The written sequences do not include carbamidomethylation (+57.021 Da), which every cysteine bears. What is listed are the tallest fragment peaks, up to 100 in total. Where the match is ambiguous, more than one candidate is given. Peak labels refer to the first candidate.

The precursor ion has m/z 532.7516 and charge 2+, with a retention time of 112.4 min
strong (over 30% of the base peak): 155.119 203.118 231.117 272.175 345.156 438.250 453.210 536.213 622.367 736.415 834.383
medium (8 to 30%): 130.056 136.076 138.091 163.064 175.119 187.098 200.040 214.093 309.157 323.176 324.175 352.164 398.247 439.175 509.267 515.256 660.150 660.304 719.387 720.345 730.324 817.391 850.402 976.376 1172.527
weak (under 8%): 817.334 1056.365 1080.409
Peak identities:
y1: 175.119
a2: 203.118
b2: 231.117
y2: 272.175
b3: 345.156
y6-NH3²⁺: 352.164
y4-H3PO4: 438.250
y3: 439.175
y4: 536.213
y6-H3PO4: 622.367
y6: 720.345
y7-H3PO4: 736.415
y7: 834.383
Proposed peptide: VMNLAPS(ph)PR
Estimated probability: 99%
Alternatives: n/a
Modified residues: phosphorylation on S7 | Bond coverage: 6 of 8 | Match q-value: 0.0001

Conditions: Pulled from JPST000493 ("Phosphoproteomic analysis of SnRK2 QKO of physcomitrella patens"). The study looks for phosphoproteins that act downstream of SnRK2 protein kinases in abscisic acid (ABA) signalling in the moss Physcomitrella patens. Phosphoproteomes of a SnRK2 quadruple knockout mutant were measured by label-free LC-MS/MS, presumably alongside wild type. The sample: organism: Physcomitrella patens. The enzyme used for digestion was trypsin. These spectra were measured on TripleTOF 5600.